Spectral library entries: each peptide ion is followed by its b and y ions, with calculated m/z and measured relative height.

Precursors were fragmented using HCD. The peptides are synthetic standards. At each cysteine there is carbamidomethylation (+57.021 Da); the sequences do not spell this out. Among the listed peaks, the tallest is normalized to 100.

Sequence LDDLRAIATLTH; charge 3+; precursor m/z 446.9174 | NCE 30
156.08 = 100 (y1)
229.12 = 17 (b2)
257.12 = 39 (y2)
307.17 = 3 (b5(2+))
342.69 = 2 (b6(2+))
344.15 = 4 (b3)
370.21 = 7 (y3)
441.76 = 3 (y8(2+))
471.26 = 11 (y4)
498.30 = 51 (y9(2+))
542.29 = 13 (y5)
555.82 = 42 (y10(2+))
613.33 = 86 (b5)
684.37 = 14 (b6)
726.41 = 2 (y7)
797.45 = 3 (b7)
969.54 = 13 (b9)

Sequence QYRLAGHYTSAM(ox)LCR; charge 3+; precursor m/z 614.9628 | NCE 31
175.12 = 12 (y1)
335.15 = 6 (y2)
413.72 = 100 (b7(2+))
448.23 = 9 (y3)
495.25 = 39 (b8(2+))
545.78 = 24 (b9(2+))
577.76 = 6 (y9(2+))
589.29 = 9 (b10(2+))
595.27 = 9 (y4)
624.81 = 3 (b11(2+))
632.35 = 6 (b5)
666.31 = 18 (y5)
689.37 = 73 (b6)
698.33 = 6 (y12(2+))
753.34 = 36 (y6)
826.43 = 61 (b7)
854.39 = 64 (y7)
989.50 = 3 (b8)
1017.45 = 24 (y8)

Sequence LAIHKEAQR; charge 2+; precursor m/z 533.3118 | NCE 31
175.12 = 14 (y1)
185.13 = 14 (b2)
298.21 = 3 (b3)
303.18 = 3 (y2)
374.21 = 12 (y3)
384.71 = 100 (y6(2+))
435.27 = 13 (b4)
441.25 = 56 (y7(2+))
476.77 = 31 (y8(2+))
503.26 = 31 (y4)
563.37 = 8 (b5)
631.35 = 56 (y5)
692.41 = 4 (b6)
768.41 = 44 (y6)
881.50 = 9 (y7)
952.53 = 2 (y8)

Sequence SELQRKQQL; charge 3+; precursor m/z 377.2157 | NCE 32
132.10 = 64 (y1)
217.08 = 97 (b2)
260.16 = 15 (y2)
371.71 = 5 (b6(2+))
400.74 = 100 (y6(2+))
457.28 = 93 (y7(2+))
521.80 = 16 (y8(2+))
672.42 = 44 (y5)
742.42 = 10 (b6)
800.47 = 56 (y6)

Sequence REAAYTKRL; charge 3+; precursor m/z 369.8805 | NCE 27
208.65 = 1 (y3(2+))
259.18 = 10 (y4(2+))
286.15 = 9 (b2)
288.20 = 8 (y2)
340.71 = 10 (y5(2+))
357.19 = 38 (b3)
376.23 = 1 (y6(2+))
416.30 = 34 (y3)
428.23 = 100 (b4)
488.77 = 2 (b8(2+))
517.35 = 77 (y4)
591.29 = 23 (b5)
680.41 = 20 (y5)
692.34 = 1 (b6)
751.45 = 2 (y6)
822.48 = 1 (y7)

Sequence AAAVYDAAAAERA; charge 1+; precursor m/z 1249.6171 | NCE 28
246.16 = 16 (y2)
313.19 = 2 (b4)
375.20 = 2 (y3)
446.24 = 2 (y4)
476.25 = 2 (b5)
517.27 = 2 (y5)
588.31 = 6 (y6)
591.28 = 3 (b6)
659.35 = 100 (y7)
662.31 = 9 (b7)
733.35 = 8 (b8)
774.37 = 4 (y8)
804.39 = 7 (b9)
875.43 = 4 (b10)
1004.47 = 2 (b11)
1036.51 = 2 (y10)
1107.54 = 3 (y11)
1160.57 = 12 (b12)
1178.58 = 37 (y12)

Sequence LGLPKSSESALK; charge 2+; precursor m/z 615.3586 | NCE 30
147.11 = 22 (y1)
171.11 = 8 (b2)
260.20 = 10 (y2)
284.20 = 7 (b3)
418.27 = 7 (y4)
425.24 = 6 (y8(2+))
450.25 = 1 (b9(2+))
473.76 = 100 (y9(2+))
530.31 = 10 (y10(2+))
547.31 = 1 (y5)
558.82 = 13 (y11(2+))
634.34 = 5 (y6)
721.37 = 28 (y7)
812.45 = 4 (b8)
849.47 = 12 (y8)
946.52 = 66 (y9)
970.52 = 11 (b10)
1083.60 = 8 (b11)
1116.63 = 1 (y11)

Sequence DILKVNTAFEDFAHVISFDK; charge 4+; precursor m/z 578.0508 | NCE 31
147.11 = 24 (y1)
229.12 = 45 (b2)
262.14 = 22 (y2)
342.20 = 9 (b3)
392.73 = 7 (b7(2+))
409.21 = 10 (y3)
423.23 = 20 (y7(2+))
458.75 = 8 (y8(2+))
470.30 = 2 (b4)
485.57 = 6 (y12(3+))
496.24 = 36 (y4)
532.28 = 18 (y9(2+))
569.37 = 10 (b5)
589.80 = 41 (y10(2+))
609.32 = 31 (y5)
654.32 = 42 (y11(2+))
656.67 = 17 (y17(3+))
683.41 = 18 (b6)
694.36 = 26 (y18(3+))
708.39 = 28 (y6)
727.85 = 100 (y12(2+))
763.37 = 18 (y13(2+))
784.46 = 32 (b7)
813.89 = 8 (y14(2+))
845.45 = 34 (y7)
855.49 = 10 (b8)
870.92 = 9 (y15(2+))
916.49 = 20 (y8)
920.45 = 17 (y16(2+))
984.50 = 1 (y17(2+))
1063.56 = 8 (y9)
1178.58 = 16 (y10)
1307.63 = 7 (y11)
1454.70 = 3 (y12)
1525.73 = 1 (y13)

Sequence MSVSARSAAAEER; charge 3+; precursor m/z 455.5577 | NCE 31
175.12 = 7 (y1)
219.08 = 7 (b2)
304.16 = 15 (y2)
433.20 = 2 (y3)
480.75 = 4 (y9(2+))
504.24 = 2 (y4)
524.26 = 36 (y10(2+))
573.80 = 45 (y11(2+))
575.28 = 3 (y5)
617.31 = 100 (y12(2+))
646.32 = 1 (y6)
733.35 = 3 (y7)

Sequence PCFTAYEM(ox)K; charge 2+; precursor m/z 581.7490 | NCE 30
147.11 = 12 (y1)
258.09 = 100 (b2)
294.15 = 32 (y2)
405.16 = 21 (b3)
423.19 = 9 (y3)
506.21 = 10 (b4)
533.22 = 9 (y8(2+))
577.24 = 12 (b5)
586.25 = 18 (y4)
657.29 = 20 (y5)
740.31 = 11 (b6)
758.34 = 35 (y6)
869.35 = 11 (b7)
905.41 = 64 (y7)
1065.44 = 39 (y8)